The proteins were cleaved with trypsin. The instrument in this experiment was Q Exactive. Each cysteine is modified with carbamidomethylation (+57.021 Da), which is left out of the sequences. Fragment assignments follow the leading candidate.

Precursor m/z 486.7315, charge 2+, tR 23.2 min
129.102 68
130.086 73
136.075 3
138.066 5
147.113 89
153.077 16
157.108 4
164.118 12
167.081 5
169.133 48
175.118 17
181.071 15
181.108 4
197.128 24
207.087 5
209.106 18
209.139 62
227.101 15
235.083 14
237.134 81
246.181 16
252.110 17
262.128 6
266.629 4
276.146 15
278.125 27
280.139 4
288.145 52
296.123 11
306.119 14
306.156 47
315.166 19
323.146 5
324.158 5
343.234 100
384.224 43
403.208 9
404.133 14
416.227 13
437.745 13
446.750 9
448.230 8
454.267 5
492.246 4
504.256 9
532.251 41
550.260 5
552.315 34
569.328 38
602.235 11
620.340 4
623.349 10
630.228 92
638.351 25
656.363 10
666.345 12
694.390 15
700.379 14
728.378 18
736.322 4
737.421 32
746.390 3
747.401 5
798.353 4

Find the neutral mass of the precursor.
Evaluating 2 × (m/z − 1.00728) gives 971.448 Da.

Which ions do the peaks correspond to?
147.113 y1 +K, 246.181 y2 +V, 343.234 y3 +P, 569.328 y5 +PE, 736.322 y6 +S[+79.9663], 237.134 b2 +HV, 404.133 b3 +S[+79.9663], 630.228 b5 +PE, 129.102 y1-18, 130.086 y1-17, 454.267 y4-18, 638.351 y6-98, 737.421 y7-98, 306.156 b3-98, 403.208 b4-98, 532.251 b5-98, 266.629 b5-98^2, 728.378 b7-98, 209.139 a2, 602.235 a5, 437.745 precursor-98^2, 169.133 internal PV-28, 197.128 internal PV, 227.101 internal PE

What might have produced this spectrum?
1. HVS[+79.9663]PEPVK 99%

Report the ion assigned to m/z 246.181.
The annotation at m/z 246.181 is y2, which stands for the last 2 residues (VK), charge 1+.

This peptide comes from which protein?
Proliferation marker protein Ki-67 (Mki67, E9PVX6), residues 2978 to 2985.

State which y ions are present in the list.
y1, y2, y3, y5 and y6.

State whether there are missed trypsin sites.
No missed cleavages.